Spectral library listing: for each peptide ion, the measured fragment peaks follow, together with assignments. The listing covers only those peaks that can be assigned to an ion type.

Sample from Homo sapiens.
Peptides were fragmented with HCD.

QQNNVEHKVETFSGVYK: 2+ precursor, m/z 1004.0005
147.113	6	y1
292.164	3	y2-18
310.175	23	y2
466.267	6	y4
553.301	9	y5
567.255	10	b5-17
700.364	6	y6
791.368	3	b14-17^2+
799.896	3	b14^2+
801.410	10	y7
833.357	2	b7-17
840.414	7	b15-18^2+
840.913	10	b15-17^2+
849.421	3	b15^2+
850.385	3	b7
875.931	3	y15^2+
930.464	9	y8
961.465	8	b8-17
978.478	3	b8
994.992	37	precursor-18^2+
995.490	100	precursor-17^2+
1029.519	11	y9
1060.529	3	b9-17
1077.526	2	b9
1157.604	13	y10
1294.673	12	y11
1423.713	11	y12
1581.712	3	b14-17
1680.809	6	b15-17
1750.878	3	y15
Estimated probability: 99%